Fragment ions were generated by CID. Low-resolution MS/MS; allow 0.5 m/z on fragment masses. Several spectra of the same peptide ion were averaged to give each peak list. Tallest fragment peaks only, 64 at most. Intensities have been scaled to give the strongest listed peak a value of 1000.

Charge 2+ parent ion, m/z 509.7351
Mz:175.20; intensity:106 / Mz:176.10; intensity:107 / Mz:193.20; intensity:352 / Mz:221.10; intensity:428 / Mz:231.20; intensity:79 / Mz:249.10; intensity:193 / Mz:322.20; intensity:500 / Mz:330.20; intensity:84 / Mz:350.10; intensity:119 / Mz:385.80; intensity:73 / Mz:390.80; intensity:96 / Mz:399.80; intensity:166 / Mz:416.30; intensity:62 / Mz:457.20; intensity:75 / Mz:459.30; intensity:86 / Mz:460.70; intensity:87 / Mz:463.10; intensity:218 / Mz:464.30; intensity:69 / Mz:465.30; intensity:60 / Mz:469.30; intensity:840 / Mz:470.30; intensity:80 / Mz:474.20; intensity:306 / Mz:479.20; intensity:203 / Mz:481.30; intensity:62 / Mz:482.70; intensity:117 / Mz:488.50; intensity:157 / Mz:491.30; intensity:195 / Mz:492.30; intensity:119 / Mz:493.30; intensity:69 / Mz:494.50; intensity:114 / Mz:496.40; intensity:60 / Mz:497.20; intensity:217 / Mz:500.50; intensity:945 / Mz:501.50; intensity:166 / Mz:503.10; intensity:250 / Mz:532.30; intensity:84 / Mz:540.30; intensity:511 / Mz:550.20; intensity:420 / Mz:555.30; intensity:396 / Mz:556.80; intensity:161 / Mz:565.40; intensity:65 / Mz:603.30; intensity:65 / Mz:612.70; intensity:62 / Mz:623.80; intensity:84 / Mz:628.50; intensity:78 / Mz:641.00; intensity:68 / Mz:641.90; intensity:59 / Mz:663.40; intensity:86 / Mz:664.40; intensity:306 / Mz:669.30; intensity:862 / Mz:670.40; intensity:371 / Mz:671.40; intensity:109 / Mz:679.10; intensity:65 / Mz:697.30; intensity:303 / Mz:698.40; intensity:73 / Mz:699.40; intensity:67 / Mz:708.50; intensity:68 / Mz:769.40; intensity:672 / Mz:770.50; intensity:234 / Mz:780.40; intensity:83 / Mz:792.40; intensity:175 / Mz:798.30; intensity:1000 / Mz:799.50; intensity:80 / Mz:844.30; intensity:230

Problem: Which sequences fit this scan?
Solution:
* GYEEAFFR (confidence 0.99)

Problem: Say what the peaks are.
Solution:
y1: 175.20
y2: 322.20
y3: 469.30
y4: 540.30
y5: 669.30
y6: 798.30
y6^2+: 399.80
y7^2+: 481.30
b2: 221.10
b3: 350.10
b4: 479.20
b5: 550.20
b6: 697.30
b7: 844.30
y6-H2O: 780.40
b5-H2O: 532.30
a2: 193.20
precursor-H2O^2+: 500.50
y3 isotope: 470.30
y5 isotope: 670.40
b6 isotope: 698.40

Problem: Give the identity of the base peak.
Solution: The peak at m/z 798.30 is the ion y6, which here means the last 6 residues (EEAFFR), charge 1+.

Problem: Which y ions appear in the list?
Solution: y1, y2, y3, y4, y5, y6 and y7.